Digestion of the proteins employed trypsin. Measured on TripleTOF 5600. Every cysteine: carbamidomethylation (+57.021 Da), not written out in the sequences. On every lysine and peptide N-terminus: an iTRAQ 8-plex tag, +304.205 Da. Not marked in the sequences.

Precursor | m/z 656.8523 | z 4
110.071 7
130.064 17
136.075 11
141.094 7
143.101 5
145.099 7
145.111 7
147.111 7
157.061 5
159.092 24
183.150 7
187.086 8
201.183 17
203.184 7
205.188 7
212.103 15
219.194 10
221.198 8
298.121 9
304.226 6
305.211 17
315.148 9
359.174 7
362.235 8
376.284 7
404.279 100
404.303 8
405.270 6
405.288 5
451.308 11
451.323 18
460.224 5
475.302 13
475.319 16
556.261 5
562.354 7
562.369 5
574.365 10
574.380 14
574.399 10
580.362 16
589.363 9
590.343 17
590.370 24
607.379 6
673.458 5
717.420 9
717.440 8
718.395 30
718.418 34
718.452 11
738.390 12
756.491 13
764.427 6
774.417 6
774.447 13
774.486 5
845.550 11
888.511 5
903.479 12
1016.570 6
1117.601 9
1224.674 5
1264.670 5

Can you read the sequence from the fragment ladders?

A neutral mass of 2623.380 Da follows from the precursor at m/z 656.8523 with charge 4+.

The y series is read from the C-terminus and starts from water plus a proton (19.018):
y1 451.323: +432.305 = K(+304.21)
y2 580.362: +129.039 = E
y3 717.420: +137.058 = H
y4 774.447: +57.027 = G
y5 903.479: +129.032 = E
y6 1016.570: +113.091 = L/I
y7 1117.601: +101.031 = T
y8 1264.670: +147.069 = F
What remains between the final y ion and the whole peptide (MH+)? 1359.72 = an unread stretch

b fragments, read from the N-terminus, starting with one proton (1.007):
b1 404.279: +403.272 = V with the terminal +304.21
b2 590.370: +186.091 = W
b3 718.418: +128.048 = Q
b5 888.511: +170.093 = possibly A + V, or G + L/I

b 888.511 plus y 1264.670 differs from the neutral mass plus two protons by 472.21 = an unread stretch

Sequence with mass gaps: VWQ{170.093}{472.21}FTLEGHEK. Read L as L or I.

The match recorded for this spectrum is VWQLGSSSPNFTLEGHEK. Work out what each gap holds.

170.093 Da is LG, whose residues add up to 170.106.
472.21 Da is SSSPN, whose residues add up to 472.192.
Total: 2623.386 Da calculated, 2623.380 Da from the precursor.

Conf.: firm, 99%
Fragment ions: 110.071: Imm-H | 159.092: Imm-W | 212.103: internal PN | 305.211: tag ion | 359.174: internal PNF | 376.284: a1 | 404.279: b1 | 451.323: y1 | 562.354: y2-H2O | 562.369: a2 | 580.362: y2 | 590.370: b2 | 717.420: y3 | 718.418: b3 | 738.390: y10++ | 774.447: y4 | 888.511: b5 | 903.479: y5 | 1016.570: y6 | 1117.601: y7 | 1264.670: y8